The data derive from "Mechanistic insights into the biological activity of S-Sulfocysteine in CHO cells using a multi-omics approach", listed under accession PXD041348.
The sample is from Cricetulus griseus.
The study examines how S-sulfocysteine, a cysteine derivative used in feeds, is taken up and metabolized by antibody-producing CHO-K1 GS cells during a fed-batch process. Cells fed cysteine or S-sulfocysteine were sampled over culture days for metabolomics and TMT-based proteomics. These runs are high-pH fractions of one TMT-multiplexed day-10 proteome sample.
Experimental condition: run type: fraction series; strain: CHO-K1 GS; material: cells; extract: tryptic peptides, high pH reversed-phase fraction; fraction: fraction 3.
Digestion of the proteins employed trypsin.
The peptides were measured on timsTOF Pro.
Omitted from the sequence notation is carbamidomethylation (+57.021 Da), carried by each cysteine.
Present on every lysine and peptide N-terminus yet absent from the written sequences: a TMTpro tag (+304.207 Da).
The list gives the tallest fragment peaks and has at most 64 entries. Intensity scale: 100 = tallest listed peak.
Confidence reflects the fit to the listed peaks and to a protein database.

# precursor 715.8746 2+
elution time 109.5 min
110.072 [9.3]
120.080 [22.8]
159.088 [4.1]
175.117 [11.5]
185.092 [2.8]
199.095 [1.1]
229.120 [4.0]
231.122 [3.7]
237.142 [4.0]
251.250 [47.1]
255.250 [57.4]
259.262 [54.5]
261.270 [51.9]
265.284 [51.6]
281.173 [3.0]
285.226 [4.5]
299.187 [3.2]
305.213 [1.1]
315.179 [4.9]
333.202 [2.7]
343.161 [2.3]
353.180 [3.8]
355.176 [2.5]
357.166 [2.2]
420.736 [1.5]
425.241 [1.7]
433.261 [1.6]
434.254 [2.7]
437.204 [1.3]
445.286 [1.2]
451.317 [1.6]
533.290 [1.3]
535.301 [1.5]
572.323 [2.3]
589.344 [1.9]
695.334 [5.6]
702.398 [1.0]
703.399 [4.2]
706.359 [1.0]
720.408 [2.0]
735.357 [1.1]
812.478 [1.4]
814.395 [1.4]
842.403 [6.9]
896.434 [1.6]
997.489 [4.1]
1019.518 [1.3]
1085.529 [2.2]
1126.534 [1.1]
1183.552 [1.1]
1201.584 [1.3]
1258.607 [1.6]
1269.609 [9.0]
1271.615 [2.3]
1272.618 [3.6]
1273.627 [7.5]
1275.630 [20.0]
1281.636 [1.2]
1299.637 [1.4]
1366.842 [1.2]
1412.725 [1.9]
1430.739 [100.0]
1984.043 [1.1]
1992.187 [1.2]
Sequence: ETCFPFAVR, probability 0.90
Mods: only the fixed ones
Elemental formula: C59[13C]7H100N14[15N]2O17S
Backbone bonds with an ion: 5 of 8
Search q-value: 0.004
From protein: HEAT repeat-containing protein 1 (Heatr1, A0A8C2MP98)
Residues the ladder does not order: P5-V8
Assigned peaks:
1430.739	prec
120.080	imm F
175.117	y1
842.403	b4
695.334	b3
997.489	y8
434.254	b1
572.323	y5-NH3
589.344	y5
896.434	y7
535.301	b2
305.213	intact tag